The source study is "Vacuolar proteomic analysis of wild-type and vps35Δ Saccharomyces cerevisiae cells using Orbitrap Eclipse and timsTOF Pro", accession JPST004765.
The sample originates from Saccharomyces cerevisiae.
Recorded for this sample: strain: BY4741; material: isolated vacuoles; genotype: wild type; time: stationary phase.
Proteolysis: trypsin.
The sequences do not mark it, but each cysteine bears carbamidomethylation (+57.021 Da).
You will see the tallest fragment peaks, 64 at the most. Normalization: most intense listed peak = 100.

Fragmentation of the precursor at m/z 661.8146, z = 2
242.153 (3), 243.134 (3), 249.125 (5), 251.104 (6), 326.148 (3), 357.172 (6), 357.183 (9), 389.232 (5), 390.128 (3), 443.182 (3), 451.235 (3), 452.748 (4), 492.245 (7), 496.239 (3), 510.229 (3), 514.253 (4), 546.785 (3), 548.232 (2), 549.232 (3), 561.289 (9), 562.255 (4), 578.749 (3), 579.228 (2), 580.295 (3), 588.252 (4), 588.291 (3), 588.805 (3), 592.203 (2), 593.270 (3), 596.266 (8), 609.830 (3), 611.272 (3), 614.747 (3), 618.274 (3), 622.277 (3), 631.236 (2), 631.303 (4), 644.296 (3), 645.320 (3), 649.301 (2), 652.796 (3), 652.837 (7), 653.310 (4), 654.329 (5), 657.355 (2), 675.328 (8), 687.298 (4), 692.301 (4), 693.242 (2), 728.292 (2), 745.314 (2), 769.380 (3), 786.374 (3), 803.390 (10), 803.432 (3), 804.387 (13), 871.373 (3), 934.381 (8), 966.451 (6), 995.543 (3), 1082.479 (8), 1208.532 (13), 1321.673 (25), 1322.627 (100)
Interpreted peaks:
- b2, 242.153
- b3, 357.172
- y3, 389.232
- y5, 561.289
- y10-H2O^2, 596.266
- prec-NH3^2, 653.310
- y6, 675.328
- b6-NH3, 745.314
- y7-NH3, 786.374
- y7, 803.390
- b8, 934.381
- y8, 966.451
- prec, 1322.627
Plausible peptides:
#1 LQDYQNGDLEK (prob. 0.99)
Elemental formula: C56H87N15O22
Mass error: -0.3 ppm
Explained intensity: 44%
Bonds covered: 6 of 10
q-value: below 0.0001
Protein: Peptidyl-prolyl cis-trans isomerase CYP8 (CPR8, P53728)
Protein's organism: Saccharomyces cerevisiae
Observed mass: 1321.615 Da